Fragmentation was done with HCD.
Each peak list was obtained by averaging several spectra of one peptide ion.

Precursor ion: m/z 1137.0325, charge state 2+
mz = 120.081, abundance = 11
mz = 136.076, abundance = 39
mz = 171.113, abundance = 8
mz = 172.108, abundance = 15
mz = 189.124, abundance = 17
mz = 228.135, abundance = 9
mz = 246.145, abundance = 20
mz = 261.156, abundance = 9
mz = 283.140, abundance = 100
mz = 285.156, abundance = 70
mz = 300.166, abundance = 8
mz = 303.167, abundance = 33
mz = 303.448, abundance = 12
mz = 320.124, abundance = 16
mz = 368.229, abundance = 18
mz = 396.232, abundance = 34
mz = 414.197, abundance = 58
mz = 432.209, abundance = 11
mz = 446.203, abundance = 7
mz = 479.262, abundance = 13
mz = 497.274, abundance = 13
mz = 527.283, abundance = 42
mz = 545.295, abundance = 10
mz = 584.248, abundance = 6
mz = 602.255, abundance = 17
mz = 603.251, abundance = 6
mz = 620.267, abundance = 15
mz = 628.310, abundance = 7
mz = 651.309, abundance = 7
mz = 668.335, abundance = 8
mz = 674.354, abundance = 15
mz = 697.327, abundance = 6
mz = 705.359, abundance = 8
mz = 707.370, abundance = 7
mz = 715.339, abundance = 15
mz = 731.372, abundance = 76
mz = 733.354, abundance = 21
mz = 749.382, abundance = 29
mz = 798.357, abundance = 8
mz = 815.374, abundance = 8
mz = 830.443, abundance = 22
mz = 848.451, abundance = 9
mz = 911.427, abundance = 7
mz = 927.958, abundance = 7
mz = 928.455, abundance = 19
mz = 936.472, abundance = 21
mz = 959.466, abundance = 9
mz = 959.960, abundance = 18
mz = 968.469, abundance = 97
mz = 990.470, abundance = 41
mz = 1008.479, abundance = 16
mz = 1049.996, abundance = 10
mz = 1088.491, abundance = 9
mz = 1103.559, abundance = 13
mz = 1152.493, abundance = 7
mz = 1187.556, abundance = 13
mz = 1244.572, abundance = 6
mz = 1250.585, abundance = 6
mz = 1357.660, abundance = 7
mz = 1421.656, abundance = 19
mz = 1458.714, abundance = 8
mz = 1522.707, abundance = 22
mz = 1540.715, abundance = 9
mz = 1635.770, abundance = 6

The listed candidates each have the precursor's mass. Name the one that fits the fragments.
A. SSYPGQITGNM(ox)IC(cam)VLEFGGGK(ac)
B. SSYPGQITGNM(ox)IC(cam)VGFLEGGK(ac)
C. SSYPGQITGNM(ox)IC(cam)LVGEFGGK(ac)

B, i.e. SSYPGQITGNM(ox)IC(cam)VGFLEGGK(ac). b and y ions matched to peaks: 12 for A, 14 for B and 11 for C.

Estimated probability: 0.99
Assignments:
120.081,imm(F)
136.076,imm(Y)
171.113,y1-H2O+
189.124,y1+
228.135,y2-H2O+
246.145,y2+
261.156,int(FL)
283.140,int(PGQ)
285.156,y3-H2O+
303.167,y3+
320.124,b3-H2O+
414.197,y4-H2O+
432.209,y4+
446.203,int(YPGQ)
497.274,int(PGQIT)
527.283,y5-H2O+
545.295,y5+
602.255,b6-H2O+
603.251,b6-H2O+ M+1
620.267,b6+
674.354,y6-H2O+
705.359,a7+
715.339,b7-H2O+
731.372,y7-H2O+
733.354,b7+
749.382,y7+
830.443,y8-H2O+
848.451,y8+
911.427,y17-NH3++
936.472,y18-CH4SO++
959.466,y18-H2O++
959.960,y18-NH3++
968.469,y18++
990.470,y9-H2O+
1008.479,y9+
1049.996,y19++
1088.491,b11-CH4SO+
1103.559,y10-H2O+
1152.493,b11+
1250.585,y11-H2O+
1421.656,y13-H2O+
1522.707,y14-H2O+
1540.715,y14+